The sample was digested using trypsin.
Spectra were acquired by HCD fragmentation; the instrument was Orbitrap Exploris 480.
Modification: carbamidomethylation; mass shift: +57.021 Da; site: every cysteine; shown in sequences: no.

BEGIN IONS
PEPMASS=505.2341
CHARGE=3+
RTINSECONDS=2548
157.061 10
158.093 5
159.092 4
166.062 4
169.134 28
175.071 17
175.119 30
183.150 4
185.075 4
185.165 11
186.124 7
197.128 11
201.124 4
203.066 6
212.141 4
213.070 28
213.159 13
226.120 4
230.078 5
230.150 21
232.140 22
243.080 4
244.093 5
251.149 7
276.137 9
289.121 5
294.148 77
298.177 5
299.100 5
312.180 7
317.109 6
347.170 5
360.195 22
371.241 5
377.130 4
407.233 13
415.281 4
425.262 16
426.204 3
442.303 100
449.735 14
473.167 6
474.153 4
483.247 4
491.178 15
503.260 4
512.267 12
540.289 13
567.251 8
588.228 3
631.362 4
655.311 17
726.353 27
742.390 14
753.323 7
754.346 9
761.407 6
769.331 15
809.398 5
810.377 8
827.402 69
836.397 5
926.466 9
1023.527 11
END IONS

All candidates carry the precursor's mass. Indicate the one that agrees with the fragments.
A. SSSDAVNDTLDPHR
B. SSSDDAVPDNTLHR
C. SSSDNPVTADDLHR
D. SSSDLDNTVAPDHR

(C)
Per candidate, the matched b and y ions number 4 for A, 5 for B, 14 for C and 4 for D.

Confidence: 0.99
Fragment annotation: 175.119 y1, 312.180 y2, 425.262 y3, 540.289 y4, 655.311 y5, 726.353 y6, 827.402 y7, 926.466 y8, 1023.527 y9, 512.267 y9++, 175.071 b2, 377.130 b4, 491.178 b5, 588.228 b6, 158.093 y1-NH3, 809.398 y7-H2O, 810.377 y7-NH3, 503.260 y9-H2O++, 157.061 b2-H2O, 244.093 b3-H2O, 473.167 b5-H2O, 474.153 b5-NH3, 298.177 int PVT, 299.100 int SDN-H2O, 317.109 int SDN